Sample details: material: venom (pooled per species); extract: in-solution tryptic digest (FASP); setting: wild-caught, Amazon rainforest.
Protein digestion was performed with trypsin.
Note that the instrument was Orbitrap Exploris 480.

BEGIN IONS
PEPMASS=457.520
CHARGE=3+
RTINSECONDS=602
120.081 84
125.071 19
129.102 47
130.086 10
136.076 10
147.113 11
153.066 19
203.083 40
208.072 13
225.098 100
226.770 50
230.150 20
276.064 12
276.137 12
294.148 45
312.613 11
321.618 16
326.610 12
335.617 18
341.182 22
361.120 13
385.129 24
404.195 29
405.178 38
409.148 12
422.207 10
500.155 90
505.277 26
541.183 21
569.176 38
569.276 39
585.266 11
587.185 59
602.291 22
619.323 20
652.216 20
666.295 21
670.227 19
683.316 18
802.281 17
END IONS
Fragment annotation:
| m/z | ion |
|---|---|
| 147.113 | y_1 |
| 294.148 | y_2 |
| 422.207 | y_3 |
| 569.276 | y_4 |
| 683.316 | y_5 |
| 225.098 | b_2 |
| 385.129 | b_3 |
| 500.155 | b_4 |
| 587.185 | b_5 |
| 802.281 | b_7 |
| 129.102 | y_1-18 |
| 130.086 | y_1-17 |
| 230.150 | y_2-64 |
| 276.137 | y_2-18 |
| 404.195 | y_3-18 |
| 405.178 | y_3-17 |
| 505.277 | y_4-64 |
| 619.323 | y_5-64 |
| 666.295 | y_5-17 |
| 569.176 | b_5-18 |
| 670.227 | b_6-18 |
| 335.617 | b_6-18(2+) |
| 276.064 | internal C(cam)D |
| 120.081 | F immonium |
Plausible peptides:
#1 SHC(cam)DSTNFQM(ox)K (firm)
Modifications: carbamidomethylation on C3 and oxidation on M10
Elemental formula: C54H83N17O21S2
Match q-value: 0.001
Observed mass: 1369.538 Da